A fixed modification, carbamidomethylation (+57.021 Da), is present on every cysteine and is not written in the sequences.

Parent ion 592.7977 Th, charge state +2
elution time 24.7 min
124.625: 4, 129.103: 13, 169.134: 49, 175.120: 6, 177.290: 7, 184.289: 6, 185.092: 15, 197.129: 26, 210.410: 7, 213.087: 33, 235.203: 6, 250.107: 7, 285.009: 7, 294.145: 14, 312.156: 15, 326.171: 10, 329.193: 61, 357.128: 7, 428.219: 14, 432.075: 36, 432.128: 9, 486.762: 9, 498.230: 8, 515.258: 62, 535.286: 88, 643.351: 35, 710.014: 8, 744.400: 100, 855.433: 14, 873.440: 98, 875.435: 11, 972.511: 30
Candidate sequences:
1. DPVETKGEGPR: confident, 99%
Mods: none
Calculated monoisotopic mass: 1183.5833 Da
Precursor error: -2.1 ppm
Explained intensity: 85%
Species: Homo sapiens
Order not fixed by the main ion series: G7-E8, G9-P10
Ion assignments: y1 175.12, y3 329.19, y5 515.26, y6 643.35, y7 744.40, y8 873.44, y9 972.51, y9^2+ 486.76, y10^2+ 535.29, b2 213.09, b3 312.16, y5-NH3 498.23, y8-H2O 855.43, y8-H2O^2+ 428.22, b3-H2O 294.15, a2 185.09, int PV-CO 169.13, int PV 197.13, int PVE 326.17

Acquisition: The sample originates from Homo sapiens. Note that fragmentation was by HCD.